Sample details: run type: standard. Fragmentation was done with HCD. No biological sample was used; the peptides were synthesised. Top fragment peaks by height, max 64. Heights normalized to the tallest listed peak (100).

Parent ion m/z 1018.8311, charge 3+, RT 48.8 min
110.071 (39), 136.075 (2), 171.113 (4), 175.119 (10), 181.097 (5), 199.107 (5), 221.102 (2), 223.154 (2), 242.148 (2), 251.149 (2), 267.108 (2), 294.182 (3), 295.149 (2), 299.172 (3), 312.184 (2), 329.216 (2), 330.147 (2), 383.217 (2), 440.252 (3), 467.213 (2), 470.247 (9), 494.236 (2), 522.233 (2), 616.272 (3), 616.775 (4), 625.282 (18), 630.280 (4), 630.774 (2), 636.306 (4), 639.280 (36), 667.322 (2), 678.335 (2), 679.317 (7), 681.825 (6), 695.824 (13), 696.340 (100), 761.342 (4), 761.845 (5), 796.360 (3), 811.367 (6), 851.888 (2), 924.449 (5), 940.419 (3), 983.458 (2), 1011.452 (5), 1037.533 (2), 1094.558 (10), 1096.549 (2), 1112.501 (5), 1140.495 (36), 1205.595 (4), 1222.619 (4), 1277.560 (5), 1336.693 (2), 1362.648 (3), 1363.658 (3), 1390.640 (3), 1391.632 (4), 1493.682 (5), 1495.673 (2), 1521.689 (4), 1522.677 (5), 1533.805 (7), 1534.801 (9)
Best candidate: ATGDERFYAEHLMPTLQGLLDPESAHR
Match probability: 0.99
Not ruled out: n/a
Molecular formula: C133H204N38O43S | Monoisotopic mass: 3053.4665 Da | Backbone bonds with an ion: 17 of 26 | Precursor neutral mass: 3053.471 Da | Order not shown by the fragments: A1-R6, F7-Y8, P14-L16, P22-E23
Peak annotations: 110.071 = imm. H; 136.075 = imm. Y; 171.113 = int(GL); 175.119 = y1; 181.097 = int(PT-H2O); 199.107 = int(PT); 223.154 = int(HL-CO); 242.148 = int(LQ); 251.149 = int(HL); 267.108 = int(EH); 295.149 = y2-NH3; 299.172 = int(LQG); 312.184 = y2; 330.147 = int(MPT); 383.217 = y3; 440.252 = int(PTLQ); 470.247 = y4; 522.233 = int(PESAH); 630.280 = b6; 630.774 = b11-NH3²⁺; 639.280 = b11²⁺; 678.335 = y6-H2O; 679.317 = y6-NH3; 695.824 = b12²⁺; 696.340 = y6; 761.342 = b13²⁺; 761.845 = b13²⁺ isotope; 811.367 = y7; 851.888 = b15-NH3²⁺; 924.449 = y8; 940.419 = b8; 983.458 = a9; 1011.452 = b9; 1037.533 = y9; 1094.558 = y10; 1112.501 = a10; 1140.495 = b10; 1205.595 = y11-NH3; 1222.619 = y11; 1277.560 = b11; 1362.648 = a12; 1363.658 = b25-NH3²⁺; 1390.640 = b12; 1391.632 = b12 isotope; 1493.682 = a13; 1521.689 = b13; 1533.805 = y14; 1534.801 = y14 isotope